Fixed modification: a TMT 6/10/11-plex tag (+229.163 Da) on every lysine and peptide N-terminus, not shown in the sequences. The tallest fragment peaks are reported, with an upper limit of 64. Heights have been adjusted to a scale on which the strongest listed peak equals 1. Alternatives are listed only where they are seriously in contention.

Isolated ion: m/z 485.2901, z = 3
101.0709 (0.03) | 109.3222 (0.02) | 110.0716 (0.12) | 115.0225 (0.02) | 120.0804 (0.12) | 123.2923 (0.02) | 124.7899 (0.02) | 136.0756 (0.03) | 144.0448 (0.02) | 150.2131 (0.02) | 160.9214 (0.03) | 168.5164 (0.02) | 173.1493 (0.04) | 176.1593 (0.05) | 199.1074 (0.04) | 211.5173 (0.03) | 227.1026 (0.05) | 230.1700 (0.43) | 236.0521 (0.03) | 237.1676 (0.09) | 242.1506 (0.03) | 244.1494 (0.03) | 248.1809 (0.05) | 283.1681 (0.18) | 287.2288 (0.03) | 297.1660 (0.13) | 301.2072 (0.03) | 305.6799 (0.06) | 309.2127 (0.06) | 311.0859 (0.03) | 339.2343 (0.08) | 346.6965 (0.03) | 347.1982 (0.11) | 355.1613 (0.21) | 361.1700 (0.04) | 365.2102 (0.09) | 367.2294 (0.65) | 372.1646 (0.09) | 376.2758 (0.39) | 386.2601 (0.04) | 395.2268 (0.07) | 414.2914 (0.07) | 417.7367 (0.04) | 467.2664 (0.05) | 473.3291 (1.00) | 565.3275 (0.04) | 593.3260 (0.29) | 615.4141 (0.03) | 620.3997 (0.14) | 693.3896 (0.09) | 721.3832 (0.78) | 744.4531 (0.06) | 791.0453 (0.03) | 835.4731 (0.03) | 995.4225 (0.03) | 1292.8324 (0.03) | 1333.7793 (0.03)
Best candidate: HPEQIFPK, 0.99
PTMs: only the fixed ones
Chemical formula: C63[13C]8H110N14[15N]2O16
Share of listed intensity explained: 74%
Precursor neutral mass: 1452.848 Da
Order taken from the database: P2-E3
Ions assigned: 473.3291 -> y2, 721.3832 -> b4, 367.2294 -> b1, 230.1700 -> whole tag, 376.2758 -> y1, 593.3260 -> b3, 355.1613 -> PEQ internal, 620.3997 -> y3, 297.1660 -> b3++, 110.0716 -> imm. H, 120.0804 -> imm. F, 237.1676 -> y2++, 693.3896 -> a4, 339.2343 -> a1, 227.1026 -> PE internal, 417.7367 -> b5++, 565.3275 -> a3, 199.1074 -> PE-CO internal, 101.0709 -> imm. Q, 242.1506 -> QI internal

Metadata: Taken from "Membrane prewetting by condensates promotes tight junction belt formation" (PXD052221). Origin (species): Canis lupus familiaris. Recorded for this sample: strain: MDCK-II. Digestion of the proteins employed trypsin. Run on Orbitrap Fusion Lumos.